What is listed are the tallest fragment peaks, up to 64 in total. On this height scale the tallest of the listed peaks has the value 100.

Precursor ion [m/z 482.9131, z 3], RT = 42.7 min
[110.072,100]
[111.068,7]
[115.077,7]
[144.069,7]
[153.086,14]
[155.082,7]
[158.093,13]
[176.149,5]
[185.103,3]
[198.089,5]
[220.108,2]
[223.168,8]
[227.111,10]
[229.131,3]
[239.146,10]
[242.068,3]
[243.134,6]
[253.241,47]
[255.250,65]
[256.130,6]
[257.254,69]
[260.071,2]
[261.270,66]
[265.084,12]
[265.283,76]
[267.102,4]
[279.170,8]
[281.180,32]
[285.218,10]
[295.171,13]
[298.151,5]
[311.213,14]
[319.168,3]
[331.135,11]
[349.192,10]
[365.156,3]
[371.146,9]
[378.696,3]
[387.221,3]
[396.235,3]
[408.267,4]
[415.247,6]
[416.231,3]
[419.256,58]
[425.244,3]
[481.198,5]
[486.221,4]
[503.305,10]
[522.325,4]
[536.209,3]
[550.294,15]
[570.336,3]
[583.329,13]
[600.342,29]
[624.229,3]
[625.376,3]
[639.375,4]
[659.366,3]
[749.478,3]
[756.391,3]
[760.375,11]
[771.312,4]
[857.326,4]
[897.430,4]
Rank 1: [TMTpro]-NMHC[Carbamidomethyl]PASGIR [90%]
Modifications: a TMTpro tag on the N-terminus and carbamidomethylation on C4
Formula: C53[13C]7H100N18[15N]2O17S2
Monoisotopic mass: 1445.7192 Da
Error: -1.2 ppm
Bond coverage: 4 of 9
Protein match: SPRY domain-containing protein 7 (Spryd7, G3HTD4)
Protein positions: 147-156
Taxon: Cricetulus griseus
Residues whose order the peaks leave open: P5-R10
Annotation: 600.342 [y6]; 760.375 [y7]; 897.430 [y8]; 419.256 [b1]; 550.294 [b2]; 158.093 [y1-NH3]; 256.130 [internal PAS]; 110.072 [Imm-H]

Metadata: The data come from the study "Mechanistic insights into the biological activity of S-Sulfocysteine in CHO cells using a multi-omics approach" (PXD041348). Source organism: Cricetulus griseus. Enzyme: trypsin. Analysis was carried out on timsTOF Pro.